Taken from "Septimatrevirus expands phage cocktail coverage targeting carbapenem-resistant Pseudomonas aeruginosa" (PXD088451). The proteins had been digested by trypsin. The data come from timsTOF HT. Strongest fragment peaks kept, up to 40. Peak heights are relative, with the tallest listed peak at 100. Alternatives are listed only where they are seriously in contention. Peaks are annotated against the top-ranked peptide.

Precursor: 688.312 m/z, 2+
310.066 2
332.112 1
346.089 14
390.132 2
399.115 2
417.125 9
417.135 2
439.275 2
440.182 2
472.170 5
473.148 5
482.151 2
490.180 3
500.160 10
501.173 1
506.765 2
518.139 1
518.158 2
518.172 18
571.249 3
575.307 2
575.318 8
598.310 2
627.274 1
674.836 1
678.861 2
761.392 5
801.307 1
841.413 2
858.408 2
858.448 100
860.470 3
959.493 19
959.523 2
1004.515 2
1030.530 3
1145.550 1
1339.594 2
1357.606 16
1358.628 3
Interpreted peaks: y7 858.448, y8 959.493, b5 518.172, b3 346.089, b5-H2O 500.160, b4 417.125, y5 575.318, y6 761.392, PWSEA internal 571.249, y9 1030.530, a5 490.180, y9-H2O²⁺ 506.765, y7-NH3 841.413, b4-H2O 399.115, b7 801.307, y10 1145.550
Rank 1: DDDATPWSEAIR
Confidence: very strong
Could also be: none found
Molecular formula: C58H86N16O23
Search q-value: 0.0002
Observed mass: 1374.609 Da
Stretches of unproven order: S8-R12